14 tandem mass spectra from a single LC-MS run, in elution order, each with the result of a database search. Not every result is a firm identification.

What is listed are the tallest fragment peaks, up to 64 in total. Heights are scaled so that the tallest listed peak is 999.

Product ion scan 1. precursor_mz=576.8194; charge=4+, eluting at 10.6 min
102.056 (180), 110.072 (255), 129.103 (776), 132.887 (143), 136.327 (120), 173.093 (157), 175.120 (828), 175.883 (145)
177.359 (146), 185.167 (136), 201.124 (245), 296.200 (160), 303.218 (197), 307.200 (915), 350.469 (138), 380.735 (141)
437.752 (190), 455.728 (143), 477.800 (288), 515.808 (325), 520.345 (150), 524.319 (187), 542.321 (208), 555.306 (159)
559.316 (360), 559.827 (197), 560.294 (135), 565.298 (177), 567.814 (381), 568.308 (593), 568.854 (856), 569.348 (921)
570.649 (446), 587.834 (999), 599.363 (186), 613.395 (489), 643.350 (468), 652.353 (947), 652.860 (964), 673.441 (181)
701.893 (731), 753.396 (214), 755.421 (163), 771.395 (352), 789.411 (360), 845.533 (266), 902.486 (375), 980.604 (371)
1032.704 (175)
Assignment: VTKEETTIVEGSGQTAEIKKR, almost certain, 99%
Modifications: none | Order taken from the database: V1-T2, K3-T7, G13-Q14, T15-A16, E17-K19
Assignments: 102.056: imm(E) | 175.120: y1 | 201.124: b2 | 303.218: y2 | 515.808: y9++ | 559.316: y10++ | 587.834: y11++ | 643.350: y12-H2O++ | 652.353: y12++ | 652.860: y12++ isotope | 673.441: y5 | 701.893: y13++ | 771.395: b7-H2O | 789.411: b7 | 845.533: y7 | 902.486: b8

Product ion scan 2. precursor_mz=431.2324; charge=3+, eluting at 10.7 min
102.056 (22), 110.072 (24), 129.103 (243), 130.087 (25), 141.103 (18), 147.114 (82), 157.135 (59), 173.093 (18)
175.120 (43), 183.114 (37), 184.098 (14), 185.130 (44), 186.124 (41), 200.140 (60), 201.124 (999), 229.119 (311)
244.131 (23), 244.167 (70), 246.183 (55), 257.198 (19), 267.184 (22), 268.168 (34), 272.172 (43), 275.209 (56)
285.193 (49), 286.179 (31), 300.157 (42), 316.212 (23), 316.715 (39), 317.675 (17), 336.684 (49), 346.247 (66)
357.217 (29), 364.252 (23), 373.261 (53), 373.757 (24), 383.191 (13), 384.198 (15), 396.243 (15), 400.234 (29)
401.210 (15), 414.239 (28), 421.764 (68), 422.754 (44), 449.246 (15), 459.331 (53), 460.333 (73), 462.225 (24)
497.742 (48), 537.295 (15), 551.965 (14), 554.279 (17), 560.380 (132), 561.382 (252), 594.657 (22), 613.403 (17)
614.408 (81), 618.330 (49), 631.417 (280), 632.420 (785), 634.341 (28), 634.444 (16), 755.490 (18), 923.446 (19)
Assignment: LALASDSPHGPAR, highly likely, 90%
Modifications: none | Order taken from the database: L1-A2, S5-S7, G10-A12
Assignments: 110.072: imm(H) | 157.135: a2 | 175.120: y1 | 185.130: b2 | 317.675: y6++ | 400.234: y4 | 462.225: y9++ | 497.742: y10++ | 537.295: y5 | 554.279: y11++ | 634.341: y6 | 923.446: y9
Probably co-isolated: DLATLAKK [z=2] - 147.114: y1 | 229.119: b2 | 275.209: y2 | 300.157: b3 | 346.247: y3 | 459.331: y4 | 560.380: y5 | 631.417: y6

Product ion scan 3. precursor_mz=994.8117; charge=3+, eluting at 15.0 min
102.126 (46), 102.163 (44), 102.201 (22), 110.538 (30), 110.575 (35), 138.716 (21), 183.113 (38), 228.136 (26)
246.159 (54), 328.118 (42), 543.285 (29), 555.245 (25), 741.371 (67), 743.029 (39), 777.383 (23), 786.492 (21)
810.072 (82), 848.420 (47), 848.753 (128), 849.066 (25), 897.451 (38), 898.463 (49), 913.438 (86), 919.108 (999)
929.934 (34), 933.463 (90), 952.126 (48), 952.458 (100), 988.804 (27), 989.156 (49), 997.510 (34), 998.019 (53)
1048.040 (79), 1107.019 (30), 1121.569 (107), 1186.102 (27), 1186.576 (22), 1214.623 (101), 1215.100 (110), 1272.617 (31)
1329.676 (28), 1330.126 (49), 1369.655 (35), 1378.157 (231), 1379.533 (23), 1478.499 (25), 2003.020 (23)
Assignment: AGVPDDGEFTKAQNAPTRTEPAGEPAEAR, highly likely, 90%
Modifications: none | Order taken from the database: A1-G2, P4-D6, A12-A15, P16-E20, P21-E24, P25-E27, A28-R29
Assignments: 228.136: b3 | 246.159: y2 | 328.118: PDD internal | 543.285: y5 | 555.245: b6 | 741.371: y14++ | 897.451: y9 | 919.108: y26+++ | 933.463: y18++ | 952.126: y27+++ | 952.458: y27+++ isotope | 988.804: p-H2O+++ | 989.156: p-NH3+++ | 997.510: y19++ | 998.019: y19++ isotope | 1048.040: y20++ | 1121.569: y21++ | 1186.102: y22++ | 1214.623: y23++ | 1369.655: y26-NH3++ | 1378.157: y26++

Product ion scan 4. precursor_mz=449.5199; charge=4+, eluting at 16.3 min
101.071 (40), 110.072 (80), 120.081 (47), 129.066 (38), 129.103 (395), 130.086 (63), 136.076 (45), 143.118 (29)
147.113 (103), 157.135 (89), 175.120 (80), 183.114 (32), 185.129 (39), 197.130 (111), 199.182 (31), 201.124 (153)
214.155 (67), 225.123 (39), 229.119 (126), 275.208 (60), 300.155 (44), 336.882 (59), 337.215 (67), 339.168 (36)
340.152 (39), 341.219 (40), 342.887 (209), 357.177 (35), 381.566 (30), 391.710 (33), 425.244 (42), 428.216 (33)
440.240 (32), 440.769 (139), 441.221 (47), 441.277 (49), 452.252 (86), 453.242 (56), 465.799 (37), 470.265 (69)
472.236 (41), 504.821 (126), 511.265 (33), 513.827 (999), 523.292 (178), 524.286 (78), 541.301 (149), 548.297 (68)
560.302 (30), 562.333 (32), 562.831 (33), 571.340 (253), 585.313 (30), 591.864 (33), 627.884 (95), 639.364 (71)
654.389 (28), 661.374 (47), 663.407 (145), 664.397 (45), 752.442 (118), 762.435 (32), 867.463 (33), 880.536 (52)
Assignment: QIDLAIDPGRAEKIKK, highly likely, 90%
Modifications: none | Order taken from the database: Q1-D3, P8-I14
Assignments: 101.071: a1 | 129.103: y1-H2O | 130.086: y1-NH3 | 147.113: y1 | 157.135: LA-CO internal | 185.129: LA internal | 201.124: ID-CO internal | 214.155: a2 | 225.123: b2-NH3 | 229.119: ID internal | 275.208: y2 | 300.155: DLA internal | 339.168: b3-H2O | 340.152: b3-NH3 | 342.887: y9+++ | 357.177: b3 | 452.252: b4-H2O | 453.242: b4-NH3 | 470.265: b4 | 504.821: y9-H2O++ | 511.265: PGRAE internal | 513.827: y9++ | 523.292: b5-H2O | 541.301: b5 | 562.333: y10-H2O++ | 562.831: y10-NH3++ | 571.340: y10++ | 627.884: y11++ | 639.364: PGRAEK internal | 654.389: b6 | 663.407: y12++

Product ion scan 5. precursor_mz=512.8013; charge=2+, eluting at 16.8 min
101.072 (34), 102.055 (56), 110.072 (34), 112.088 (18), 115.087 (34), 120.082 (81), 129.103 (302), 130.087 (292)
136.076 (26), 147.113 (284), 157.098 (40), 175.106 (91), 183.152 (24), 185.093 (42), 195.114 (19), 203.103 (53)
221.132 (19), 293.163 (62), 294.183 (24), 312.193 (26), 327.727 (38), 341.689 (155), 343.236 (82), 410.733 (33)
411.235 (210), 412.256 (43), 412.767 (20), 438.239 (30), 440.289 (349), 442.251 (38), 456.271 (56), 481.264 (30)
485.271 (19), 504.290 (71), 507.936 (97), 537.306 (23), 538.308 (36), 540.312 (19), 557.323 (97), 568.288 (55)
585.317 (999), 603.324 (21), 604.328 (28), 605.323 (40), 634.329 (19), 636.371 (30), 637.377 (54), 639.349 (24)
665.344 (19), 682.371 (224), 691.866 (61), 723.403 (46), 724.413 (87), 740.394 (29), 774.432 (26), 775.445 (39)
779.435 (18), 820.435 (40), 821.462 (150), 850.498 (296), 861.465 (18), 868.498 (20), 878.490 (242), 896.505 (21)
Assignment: RLWEPPVK, almost certain, 99%
Modifications: none | Order taken from the database: L2-W3, P6-V7
Assignments: 102.055: imm(E) | 112.088: imm(R-NH3) | 129.103: y1-H2O | 130.087: y1-NH3 | 147.113: y1 | 195.114: PP internal | 293.163: b4++ | 294.183: PPV internal | 341.689: b5++ | 343.236: y3 | 440.289: y4 | 456.271: b3 | 504.290: p-NH3++ | 557.323: a4 | 568.288: b4-NH3 | 585.317: b4 | 665.344: b5-NH3 | 682.371: b5 | 850.498: a7 | 861.465: b7-NH3 | 868.498: y7 | 878.490: b7

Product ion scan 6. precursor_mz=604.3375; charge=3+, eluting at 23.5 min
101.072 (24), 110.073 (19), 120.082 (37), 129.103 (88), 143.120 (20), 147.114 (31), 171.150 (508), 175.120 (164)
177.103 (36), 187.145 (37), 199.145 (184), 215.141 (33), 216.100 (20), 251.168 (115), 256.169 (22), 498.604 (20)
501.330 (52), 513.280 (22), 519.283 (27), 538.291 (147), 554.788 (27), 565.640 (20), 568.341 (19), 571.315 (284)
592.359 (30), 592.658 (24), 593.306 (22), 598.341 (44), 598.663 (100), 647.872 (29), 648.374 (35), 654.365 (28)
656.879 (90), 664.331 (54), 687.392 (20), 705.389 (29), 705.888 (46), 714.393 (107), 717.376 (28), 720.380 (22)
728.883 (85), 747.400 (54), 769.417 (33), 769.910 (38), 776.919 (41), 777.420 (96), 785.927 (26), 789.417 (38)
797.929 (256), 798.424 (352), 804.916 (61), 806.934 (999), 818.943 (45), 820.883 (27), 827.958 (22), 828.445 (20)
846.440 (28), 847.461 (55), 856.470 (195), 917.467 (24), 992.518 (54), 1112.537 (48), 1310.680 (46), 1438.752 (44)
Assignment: VVGQDEAVRAVADAVRR, almost certain, 99%
Modifications: none | Order taken from the database: A7-A10, A12-D13, A14-R16
Assignments: 101.072: imm(Q) | 171.150: a2 | 175.120: y1 | 199.145: b2 | 251.168: y4++ | 256.169: b3 | 501.330: y4 | 513.280: b10++ | 519.283: y14+++ | 538.291: y15+++ | 571.315: y16+++ | 592.359: y11++ | 598.663: p-NH3+++ | 647.872: y12-H2O++ | 648.374: y12-H2O++ isotope | 656.879: y12++ | 687.392: y6 | 705.389: y13-H2O++ | 705.888: y13-H2O++ isotope | 714.393: y13++ | 769.417: y14-H2O++ | 769.910: y14-NH3++ | 797.929: y15-H2O++ | 798.424: y15-NH3++ | 806.934: y15++ | 818.943: b16++ | 847.461: y16-H2O++ | 856.470: y16++ | 1310.680: b13

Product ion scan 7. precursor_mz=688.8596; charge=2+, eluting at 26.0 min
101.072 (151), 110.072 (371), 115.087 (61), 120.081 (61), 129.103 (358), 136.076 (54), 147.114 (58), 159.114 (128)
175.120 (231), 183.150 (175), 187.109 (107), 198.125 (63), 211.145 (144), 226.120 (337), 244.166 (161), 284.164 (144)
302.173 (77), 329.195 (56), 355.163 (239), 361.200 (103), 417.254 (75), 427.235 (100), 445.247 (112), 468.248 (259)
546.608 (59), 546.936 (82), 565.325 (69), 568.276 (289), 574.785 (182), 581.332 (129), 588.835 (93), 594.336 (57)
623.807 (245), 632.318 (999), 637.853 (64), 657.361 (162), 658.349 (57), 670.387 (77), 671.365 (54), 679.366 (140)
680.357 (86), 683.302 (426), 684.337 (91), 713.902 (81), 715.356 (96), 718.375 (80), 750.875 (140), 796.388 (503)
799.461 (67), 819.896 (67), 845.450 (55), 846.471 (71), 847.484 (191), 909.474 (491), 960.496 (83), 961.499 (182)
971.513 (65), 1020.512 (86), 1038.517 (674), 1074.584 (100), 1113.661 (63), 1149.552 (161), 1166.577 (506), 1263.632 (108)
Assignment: LPQELIDTYER, almost certain, 99%
Modifications: none | Order taken from the database: T8-E10
Assignments: 101.072: imm(Q) | 136.076: imm(Y) | 175.120: y1 | 183.150: a2 | 198.125: PQ-CO internal | 211.145: b2 | 226.120: PQ internal | 355.163: PQE internal | 468.248: b4 | 568.276: y4 | 574.785: y9-H2O++ | 581.332: b5 | 623.807: y10-NH3++ | 632.318: y10++ | 683.302: y5 | 796.388: y6 | 909.474: y7 | 1020.512: y8-H2O | 1038.517: y8 | 1149.552: y9-NH3 | 1166.577: y9 | 1263.632: y10

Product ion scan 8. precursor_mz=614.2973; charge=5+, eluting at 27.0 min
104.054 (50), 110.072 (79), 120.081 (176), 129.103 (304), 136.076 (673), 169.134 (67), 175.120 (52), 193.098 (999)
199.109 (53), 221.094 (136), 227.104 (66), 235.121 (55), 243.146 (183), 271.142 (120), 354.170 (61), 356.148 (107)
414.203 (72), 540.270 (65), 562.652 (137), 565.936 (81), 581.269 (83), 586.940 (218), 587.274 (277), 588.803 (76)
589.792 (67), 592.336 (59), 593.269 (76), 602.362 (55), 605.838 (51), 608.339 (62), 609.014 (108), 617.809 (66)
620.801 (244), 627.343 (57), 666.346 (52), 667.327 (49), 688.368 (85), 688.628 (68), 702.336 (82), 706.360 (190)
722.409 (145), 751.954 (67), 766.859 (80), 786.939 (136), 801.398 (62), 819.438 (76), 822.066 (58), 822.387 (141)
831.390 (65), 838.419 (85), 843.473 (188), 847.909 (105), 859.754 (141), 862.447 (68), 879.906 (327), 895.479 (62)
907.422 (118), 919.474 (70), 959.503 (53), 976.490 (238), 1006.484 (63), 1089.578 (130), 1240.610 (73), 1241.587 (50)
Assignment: GYGGGVIGRYTDLPEEYPHVAEFHTM[Oxidation]R, highly likely, 90%
Modifications: oxidation on M26 | Order taken from the database: G1-Y2, G3-V6, G8-L13, P18-H19, A21-E22, F23-M26
Assignments: 104.054: imm(M) | 110.072: imm(H) | 120.081: imm(F) | 136.076: imm(Y) | 175.120: y1 | 193.098: a2 | 199.109: PE-CO internal | 221.094: b2 | 227.104: PE internal | 235.121: PH internal | 271.142: GGGV internal | 354.170: y5++ | 356.148: PEE internal | 414.203: y10+++ | 586.940: y14+++ | 587.274: y14+++ isotope | 588.803: y10-CH4SO++ | 589.792: b12-H2O++ | 620.801: y10++ | 702.336: y11++ | 766.859: y12++ | 822.066: y20+++ | 822.387: y13-H2O++ | 831.390: y13++ | 847.909: y14-CH4SO++ | 859.754: y21+++ | 879.906: y14++ | 907.422: y7 | 1006.484: y8 | 1240.610: y10

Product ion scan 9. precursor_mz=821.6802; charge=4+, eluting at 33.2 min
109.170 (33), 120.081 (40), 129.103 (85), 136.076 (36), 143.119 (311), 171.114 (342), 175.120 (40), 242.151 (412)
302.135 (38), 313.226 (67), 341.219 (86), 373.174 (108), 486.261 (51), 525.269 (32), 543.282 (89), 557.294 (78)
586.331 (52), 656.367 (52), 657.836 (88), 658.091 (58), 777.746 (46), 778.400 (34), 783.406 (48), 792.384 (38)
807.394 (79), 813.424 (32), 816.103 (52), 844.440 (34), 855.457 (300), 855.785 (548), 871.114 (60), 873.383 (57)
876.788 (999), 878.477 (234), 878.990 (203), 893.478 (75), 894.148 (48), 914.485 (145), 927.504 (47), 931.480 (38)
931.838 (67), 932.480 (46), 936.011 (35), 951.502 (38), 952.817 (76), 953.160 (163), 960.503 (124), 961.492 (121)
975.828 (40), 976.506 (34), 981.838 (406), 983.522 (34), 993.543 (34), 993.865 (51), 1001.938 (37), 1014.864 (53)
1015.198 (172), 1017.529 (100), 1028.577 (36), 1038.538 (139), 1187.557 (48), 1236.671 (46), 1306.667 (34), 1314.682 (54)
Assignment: AVAVSDIPAEEM[Oxidation]ALDIGPASAERFASRVAPAR, highly likely, 90%
Modifications: oxidation on M12 | Order taken from the database: A1-V2, A9-E10, E11-L14, I16-A31
Assignments: 120.081: imm(F) | 143.119: a2 | 171.114: b2 | 175.120: y1 | 242.151: b3 | 302.135: VSD internal | 313.226: a4 | 341.219: b4 | 373.174: AVSD internal | 525.269: b6-H2O | 543.282: b6 | 656.367: b7 | 777.746: y22+++ | 813.424: y16-NH3++ | 844.440: y24+++ | 876.788: y25+++ | 878.477: y17++ | 914.485: y26+++ | 927.504: y18-NH3++ | 936.011: y18++ | 952.817: y27+++ | 981.838: y28+++ | 983.522: y19-H2O++ | 1014.864: y29+++ | 1015.198: y29+++ isotope | 1038.538: y30+++ | 1314.682: y25++

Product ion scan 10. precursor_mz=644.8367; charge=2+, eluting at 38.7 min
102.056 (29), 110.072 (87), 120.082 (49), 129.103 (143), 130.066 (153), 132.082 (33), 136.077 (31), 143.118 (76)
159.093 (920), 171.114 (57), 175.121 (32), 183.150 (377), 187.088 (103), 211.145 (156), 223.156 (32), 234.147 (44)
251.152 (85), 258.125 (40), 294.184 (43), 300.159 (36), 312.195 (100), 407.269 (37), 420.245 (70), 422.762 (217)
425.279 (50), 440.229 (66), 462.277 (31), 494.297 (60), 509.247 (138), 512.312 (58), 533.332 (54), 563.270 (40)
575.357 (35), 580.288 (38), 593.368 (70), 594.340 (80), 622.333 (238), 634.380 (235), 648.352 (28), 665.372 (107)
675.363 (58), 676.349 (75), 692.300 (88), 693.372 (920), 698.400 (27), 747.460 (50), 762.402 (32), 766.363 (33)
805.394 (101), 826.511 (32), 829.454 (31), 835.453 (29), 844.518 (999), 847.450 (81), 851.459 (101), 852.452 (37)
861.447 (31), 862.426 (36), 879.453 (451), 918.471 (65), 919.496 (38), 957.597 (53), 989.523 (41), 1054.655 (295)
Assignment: GIEALIEEMGAR, highly likely, 90%
Modifications: none | Order taken from the database: G1-I2, E8-A11
Assignments: 102.056: imm(E) | 143.118: a2 | 171.114: b2 | 175.121: y1 | 300.159: b3 | 563.270: y5 | 692.300: y6 | 805.394: y7 | 918.471: y8 | 989.523: y9
Probably co-isolated: HLSNGLAWPIPITLSVSK [z=3] - 234.147: y2 | 251.152: b2 | 533.332: y5 | 622.333: b6 | 634.380: y6 | 693.372: b7 | 844.518: y8 | 879.453: b8 | 1054.655: y10

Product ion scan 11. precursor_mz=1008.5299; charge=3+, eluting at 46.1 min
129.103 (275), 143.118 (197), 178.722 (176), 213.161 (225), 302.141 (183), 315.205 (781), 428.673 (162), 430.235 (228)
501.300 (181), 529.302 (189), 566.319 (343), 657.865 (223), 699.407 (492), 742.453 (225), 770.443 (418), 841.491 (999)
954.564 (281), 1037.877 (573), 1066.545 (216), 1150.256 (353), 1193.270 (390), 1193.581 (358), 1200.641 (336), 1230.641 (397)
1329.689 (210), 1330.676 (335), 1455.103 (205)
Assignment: VLSSGKGIGFNAVTEAYEDMIAAGIVDPAK, highly likely, 90%
Modifications: none | Order taken from the database: V1-L2, S3-I8, G9-A12, V13-Y17, D19-M20, G24-I25, P28-K30
Assignments: 129.103: y1-H2O | 213.161: b2 | 315.205: y3 | 430.235: y4 | 529.302: y5 | 566.319: b12++ | 657.865: b14-NH3++ | 699.407: y7 | 742.453: b8 | 770.443: y8 | 841.491: y9 | 954.564: y10 | 1200.641: y12 | 1329.689: y13

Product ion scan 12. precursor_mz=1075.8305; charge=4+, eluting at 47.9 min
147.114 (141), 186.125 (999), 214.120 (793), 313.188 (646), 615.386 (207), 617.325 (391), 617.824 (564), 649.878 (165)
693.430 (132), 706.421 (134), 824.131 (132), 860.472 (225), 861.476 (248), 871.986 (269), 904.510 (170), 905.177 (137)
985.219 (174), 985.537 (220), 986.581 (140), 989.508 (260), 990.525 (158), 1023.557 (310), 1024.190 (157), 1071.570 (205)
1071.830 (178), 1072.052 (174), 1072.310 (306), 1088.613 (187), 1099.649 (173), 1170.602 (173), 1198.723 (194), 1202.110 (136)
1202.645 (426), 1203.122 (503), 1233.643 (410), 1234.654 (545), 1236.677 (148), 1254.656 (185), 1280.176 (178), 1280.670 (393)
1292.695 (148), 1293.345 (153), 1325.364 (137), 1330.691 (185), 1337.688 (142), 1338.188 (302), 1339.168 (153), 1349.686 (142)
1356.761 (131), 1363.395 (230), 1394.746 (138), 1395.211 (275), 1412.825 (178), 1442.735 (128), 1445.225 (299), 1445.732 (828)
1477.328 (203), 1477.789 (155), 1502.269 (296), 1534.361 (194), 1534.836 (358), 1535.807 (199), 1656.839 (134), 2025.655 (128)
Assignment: NVVLDKKFGSPLITNDGVTIAREIELEDPFENMGAQLVK, highly likely, 90%
Modifications: none | Order taken from the database: N1-V2, L4-S10, P11-L12, T14-N15, G17-V18, T19-D28, P29-F30, N32-M33, G34-V38
Assignments: 147.114: y1 | 186.125: a2 | 214.120: b2 | 313.188: b3 | 615.386: y6 | 617.325: y11++ | 617.824: y11++ isotope | 649.878: b12++ | 706.421: b13++ | 860.472: y8 | 861.476: y8 isotope | 989.508: y9 | 1071.570: y29+++ | 1088.613: b10 | 1202.110: y21++ | 1233.643: y11 | 1234.654: y11 isotope | 1280.176: y23++ | 1280.670: y23++ isotope | 1337.688: y24++ | 1338.188: y24++ isotope | 1445.225: y26++ | 1445.732: y26++ isotope

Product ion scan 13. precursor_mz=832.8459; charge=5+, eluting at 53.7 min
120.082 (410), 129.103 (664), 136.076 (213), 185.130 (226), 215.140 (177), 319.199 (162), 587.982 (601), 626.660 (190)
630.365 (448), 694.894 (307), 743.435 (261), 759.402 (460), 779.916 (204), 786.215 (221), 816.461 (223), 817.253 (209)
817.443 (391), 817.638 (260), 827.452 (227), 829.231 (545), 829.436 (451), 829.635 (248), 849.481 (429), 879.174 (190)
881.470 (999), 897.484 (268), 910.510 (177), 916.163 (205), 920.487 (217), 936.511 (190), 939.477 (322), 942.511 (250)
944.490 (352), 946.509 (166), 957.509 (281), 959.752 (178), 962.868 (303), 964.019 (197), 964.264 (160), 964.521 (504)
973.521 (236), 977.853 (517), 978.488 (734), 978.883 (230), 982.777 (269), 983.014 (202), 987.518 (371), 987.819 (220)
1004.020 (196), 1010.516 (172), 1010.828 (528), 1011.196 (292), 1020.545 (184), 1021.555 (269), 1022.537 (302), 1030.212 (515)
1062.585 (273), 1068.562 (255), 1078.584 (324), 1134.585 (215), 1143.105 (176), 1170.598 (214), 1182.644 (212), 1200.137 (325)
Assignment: KFGSPLITNDGVTIAREIELEDPFENMGAQLVKEVATK, about even, 60%
Assignments: 120.082: imm(F) | 129.103: y1-H2O | 319.199: y3 | 587.982: y16+++ | 630.365: b6 | 694.894: y13++ | 759.402: y14++ | 827.452: b16-NH3++ | 829.231: p-H2O^5 | 829.436: p-NH3^5 | 829.635: p-NH3^5 isotope | 881.470: y16++ | 977.853: y26+++ | 1021.555: b19++ | 1200.137: b22++

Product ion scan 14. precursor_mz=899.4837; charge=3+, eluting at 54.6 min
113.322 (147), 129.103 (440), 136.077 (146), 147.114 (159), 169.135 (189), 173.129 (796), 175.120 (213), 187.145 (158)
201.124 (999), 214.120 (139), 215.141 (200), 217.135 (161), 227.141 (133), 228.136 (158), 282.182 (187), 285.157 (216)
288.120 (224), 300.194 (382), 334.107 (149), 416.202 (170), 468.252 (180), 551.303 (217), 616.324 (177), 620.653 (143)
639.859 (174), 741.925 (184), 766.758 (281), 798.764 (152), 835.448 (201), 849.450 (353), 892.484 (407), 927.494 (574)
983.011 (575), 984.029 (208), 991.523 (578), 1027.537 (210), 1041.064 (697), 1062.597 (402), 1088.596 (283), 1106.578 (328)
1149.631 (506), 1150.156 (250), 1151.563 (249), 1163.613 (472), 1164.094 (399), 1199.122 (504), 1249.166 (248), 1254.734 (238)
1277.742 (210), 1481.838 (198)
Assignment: SLVANMVQGVTDGFSKGLELVGVGYR, almost certain, 98%
Modifications: none | Order taken from the database: S1-L2, G9-V10, T11-D12, G13-F14, S15-K16, G17-L18, E19-V21, G22-Y25
Assignments: 136.077: imm(Y) | 173.129: a2 | 175.120: y1 | 201.124: b2 | 214.120: GVG internal | 228.136: VQ internal | 282.182: b3-H2O | 285.157: VAN internal | 300.194: b3 | 416.202: VANM internal | 468.252: b5-NH3 | 551.303: y5 | 616.324: b6 | 849.450: y16++ | 892.484: y8 | 927.494: y18++ | 983.011: y19-NH3++ | 991.523: y19++ | 1041.064: y20++ | 1062.597: y10 | 1106.578: y21++ | 1163.613: y22++ | 1199.122: y23++ | 1277.742: y12 | 1481.838: y14

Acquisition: Sampled organism(s): Acididesulfobacillus acetoxydans. Acididesulfobacillus acetoxydans, an acidophilic sulfate reducer, was grown with nitrate or sulfate as electron acceptor to find enzymes of dissimilatory nitrate reduction to ammonium. Comparative proteomics of four biological replicates per condition was performed. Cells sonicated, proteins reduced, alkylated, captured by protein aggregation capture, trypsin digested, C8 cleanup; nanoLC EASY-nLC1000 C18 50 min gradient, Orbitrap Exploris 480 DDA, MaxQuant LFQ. Sample conditions: strain: DSM 29876; material: cells; medium: anoxic basal medium with glycerol and yeast extract; time: mid-exponential phase; treatment: sulfate as electron acceptor (20 mM sulfate). Proteolytic enzyme: trypsin. Fragmentation by HCD; spectra measured on Orbitrap Exploris 480.